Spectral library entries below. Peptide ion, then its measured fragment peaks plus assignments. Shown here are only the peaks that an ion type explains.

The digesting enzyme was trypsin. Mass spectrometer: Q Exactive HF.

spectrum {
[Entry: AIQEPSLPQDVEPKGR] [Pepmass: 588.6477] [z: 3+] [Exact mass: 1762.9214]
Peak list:
pk 157.134 100.0 = a2
pk 175.119 73.9 = y1
pk 185.129 42.0 = b2
pk 313.188 18.9 = b3
pk 341.147 23.3 = PQD internal
pk 457.290 73.6 = y4
pk 513.272 24.2 = y9++
pk 586.337 24.3 = y5
pk 685.397 31.1 = y6
pk 800.421 38.3 = y7
pk 928.484 24.4 = y8
pk 1025.535 93.2 = y9
}
P(correct): 99%

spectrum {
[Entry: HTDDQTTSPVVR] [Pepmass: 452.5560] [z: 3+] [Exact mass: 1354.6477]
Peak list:
pk 158.092 17.0 = y1-NH3
pk 175.120 57.2 = y1
pk 235.657 13.6 = y4++
pk 239.115 32.4 = b2
pk 257.162 13.4 = y2-NH3
pk 274.187 14.1 = y2
pk 354.139 13.7 = b3
pk 373.254 17.1 = y3
pk 469.166 35.3 = b4
pk 470.310 100.0 = y4
pk 557.340 47.1 = y5
pk 597.217 9.6 = b5
pk 680.270 10.3 = b6-H2O
}
P(correct): 99%

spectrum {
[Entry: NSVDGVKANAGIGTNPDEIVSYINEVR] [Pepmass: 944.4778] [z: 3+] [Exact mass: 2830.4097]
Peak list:
pk 136.076 8.3 = immonium Y
pk 174.087 10.7 = a2
pk 175.118 19.9 = y1
pk 185.093 8.4 = PD-CO internal
pk 202.083 19.7 = b2
pk 212.103 9.2 = NP internal
pk 213.088 25.6 = PD internal
pk 274.187 22.5 = y2
pk 283.140 12.2 = b3-H2O
pk 301.151 11.6 = b3
pk 342.130 58.5 = PDE internal
pk 455.212 10.6 = PDEI internal
pk 456.171 8.9 = b5-NH3
pk 517.272 20.3 = y4
pk 630.358 21.9 = y5
pk 771.405 11.8 = b8
pk 793.421 24.1 = y6
pk 880.453 100.0 = y7
pk 979.521 84.2 = y8
pk 1013.496 14.2 = b11
pk 1092.616 24.7 = y9
pk 1126.583 9.8 = b12
pk 1221.637 14.5 = y10
pk 1398.700 9.4 = b15
pk 1433.723 44.8 = y12
}
P(correct): 99%